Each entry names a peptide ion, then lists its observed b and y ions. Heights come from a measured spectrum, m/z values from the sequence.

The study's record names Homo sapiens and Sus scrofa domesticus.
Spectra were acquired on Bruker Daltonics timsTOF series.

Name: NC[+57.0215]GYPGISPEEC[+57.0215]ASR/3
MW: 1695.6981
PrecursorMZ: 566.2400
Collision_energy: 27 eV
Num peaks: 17
275.0808 44 b2
332.1023 72 b3
333.1881 52 y3
424.6820 71 y7^2+
468.1980 73 y8^2+
493.2188 34 y4
495.1656 65 b4
592.2184 32 b5
601.7772 30 y11^2+
622.2614 45 y5
649.2399 58 b6
683.3088 64 y12^2+
751.3040 59 y6
762.3239 37 b7
848.3567 100 y7
849.3560 26 b8
935.3887 40 y8

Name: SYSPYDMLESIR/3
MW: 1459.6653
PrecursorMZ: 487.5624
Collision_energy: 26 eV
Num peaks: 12
288.2030 18 y2
375.2350 44 y3
435.1874 28 b4
504.2776 100 y4
562.2762 46 y9^2+
598.2507 22 b5
617.3617 47 y5
713.2777 15 b6
748.4022 17 y6
844.3182 19 b7
863.4291 18 y7
1026.4924 17 y8

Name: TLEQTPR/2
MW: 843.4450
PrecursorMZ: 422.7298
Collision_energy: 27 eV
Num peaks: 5
373.2194 89 y3
472.2402 43 b4
501.2780 54 y4
630.3206 100 y5
743.4046 30 y6

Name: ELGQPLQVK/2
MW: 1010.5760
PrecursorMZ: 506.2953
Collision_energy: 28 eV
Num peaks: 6
374.2398 33 y3
487.3239 12 y4
584.3766 100 y5
712.4352 17 y6
769.4567 55 y7
865.4778 31 b8

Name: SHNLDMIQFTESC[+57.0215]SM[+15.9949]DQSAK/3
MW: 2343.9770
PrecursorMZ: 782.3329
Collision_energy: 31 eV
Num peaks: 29
305.1819 76 y3
406.1920 40 b7^2+
433.2405 48 y4
470.2213 11 b8^2+
515.2025 88 y9^2+
548.2675 49 y5
567.2521 44 b5
594.2793 79 b10^2+
658.8006 85 b11^2+
695.3029 100 y6
698.2927 70 b6
702.3167 55 b12^2+
703.7817 51 y12^2+
767.8110 77 y13^2+
782.3320 54 b13^2+
782.3349 56 y7
811.3767 61 b7
824.3531 77 y14^2+
825.8480 75 b14^2+
939.4353 64 b8
942.3655 34 y8
1020.9084 86 b17^2+
1029.3976 35 y9
1060.9503 67 y18^2+
1064.4244 55 b18^2+
1086.5037 23 b9
1158.4402 52 y10
1259.4878 20 y11
1406.5563 21 y12

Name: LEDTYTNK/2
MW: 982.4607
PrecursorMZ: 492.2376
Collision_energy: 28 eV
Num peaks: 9
243.1339 58 b2
261.1557 19 y2
358.1609 18 b3
362.2034 49 y3
459.2086 51 b4
525.2667 42 y4
626.3144 52 y5
741.3414 100 y6
870.3840 92 y7

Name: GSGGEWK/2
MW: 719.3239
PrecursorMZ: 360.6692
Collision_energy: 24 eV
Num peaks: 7
202.0822 72 b3
333.1921 100 y2
462.2347 62 y3
519.2562 45 y4
574.2256 27 b6
576.2776 61 y5
663.3097 82 y6

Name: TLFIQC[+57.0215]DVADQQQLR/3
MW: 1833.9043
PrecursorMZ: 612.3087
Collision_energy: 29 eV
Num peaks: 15
215.1390 39 b2
416.2616 31 y3
475.2915 64 b4
544.3202 69 y4
603.3501 100 b5
672.3787 19 y5
737.3594 52 y12^2+
763.3807 56 b6
787.4057 35 y6
858.4428 54 y7
878.4077 22 b7
957.5112 9 y8
977.4761 44 b8
1232.5688 52 y10
1360.6274 29 y11

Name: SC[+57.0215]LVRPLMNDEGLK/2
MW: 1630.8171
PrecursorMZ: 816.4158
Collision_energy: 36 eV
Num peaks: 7
260.1969 74 y2
361.1540 77 b3
446.2609 68 y4
460.2224 100 b4
561.2878 18 y5
675.3308 79 y6
1016.5081 44 y9

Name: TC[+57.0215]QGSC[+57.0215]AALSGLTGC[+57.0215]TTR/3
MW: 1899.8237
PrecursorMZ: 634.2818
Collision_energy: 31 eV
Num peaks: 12
404.7027 100 y7^2+
534.1977 40 b5
537.2449 58 y4
594.2664 86 y5
695.3141 53 y6
765.2654 18 b7
808.3982 18 y7
836.3026 73 b8
865.4196 48 y8
952.4517 64 y9
1065.5358 39 y10
1093.4401 40 b11

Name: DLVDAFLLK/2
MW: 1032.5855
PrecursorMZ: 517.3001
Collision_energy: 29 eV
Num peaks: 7
328.1867 62 b3
373.2809 55 y3
520.3494 38 y4
591.3865 100 y5
706.4134 82 y6
774.4033 30 b7
805.4818 56 y7